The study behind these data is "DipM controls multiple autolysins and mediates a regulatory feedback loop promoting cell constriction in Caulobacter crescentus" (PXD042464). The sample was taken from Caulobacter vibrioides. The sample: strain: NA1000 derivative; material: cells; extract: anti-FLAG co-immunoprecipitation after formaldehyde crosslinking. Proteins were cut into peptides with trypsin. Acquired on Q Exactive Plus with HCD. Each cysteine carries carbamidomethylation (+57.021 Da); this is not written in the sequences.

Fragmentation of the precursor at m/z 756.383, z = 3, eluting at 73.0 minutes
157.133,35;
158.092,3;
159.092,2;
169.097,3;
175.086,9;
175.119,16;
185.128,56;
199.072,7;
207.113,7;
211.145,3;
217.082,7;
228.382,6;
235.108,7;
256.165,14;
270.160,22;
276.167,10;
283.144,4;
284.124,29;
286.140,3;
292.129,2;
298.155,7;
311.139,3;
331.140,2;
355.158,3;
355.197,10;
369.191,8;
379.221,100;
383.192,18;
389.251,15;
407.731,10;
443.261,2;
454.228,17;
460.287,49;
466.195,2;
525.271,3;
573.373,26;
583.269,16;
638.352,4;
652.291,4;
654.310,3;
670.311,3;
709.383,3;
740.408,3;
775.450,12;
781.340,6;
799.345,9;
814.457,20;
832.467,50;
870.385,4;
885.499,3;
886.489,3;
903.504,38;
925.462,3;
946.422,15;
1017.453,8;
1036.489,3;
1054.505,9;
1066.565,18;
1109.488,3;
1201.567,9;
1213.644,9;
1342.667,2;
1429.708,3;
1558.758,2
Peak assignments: 157.133 -> a2; 158.092 -> y1-NH3; 159.092 -> imm(W); 169.097 -> int(AP); 175.119 -> y1; 185.128 -> b2; 199.072 -> int(ES-H2O); 207.113 -> int(YA-CO); 217.082 -> int(ES); 235.108 -> int(YA); 256.165 -> b3; 276.167 -> y2; 283.144 -> int(FY-CO); 284.124 -> int(PAD); 286.140 -> int(ADV); 292.129 -> int(YAG); 311.139 -> int(FY); 331.140 -> int(AGW[+15.9949]); 355.158 -> int(APAD); 379.221 -> y6-H2O²⁺; 383.192 -> int(PADV); 389.251 -> y3; 407.731 -> y7-H2O²⁺; 443.261 -> y4-NH3; 454.228 -> int(PADVA); 460.287 -> y4; 525.271 -> y9-NH3²⁺; 573.373 -> y5; 583.269 -> int(PADVAE); 638.352 -> b7; 709.383 -> b8; 775.450 -> y6; 814.457 -> y7-H2O; 832.467 -> y7; 885.499 -> y8-H2O; 903.504 -> y8; 925.462 -> b10; 1036.489 -> b11-H2O; 1054.505 -> b11; 1066.565 -> y9; 1201.567 -> b12; 1213.644 -> y10; 1342.667 -> y11; 1429.708 -> y12; 1558.758 -> y13
Putative peptide: ALAPADVAESEFYAGW[+15.9949]IALTR - 90%
Mods: oxidation on W16
Cleavages seen: 16 of 20
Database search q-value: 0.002
From protein: Soluble lytic murein transglycosylase SdpA (sdpA, A0A0H3C7P1)
Protein positions: 332-352
Neutral mass: 2266.127 Da
Residues the ladder does not order: A1-L2, P4-V7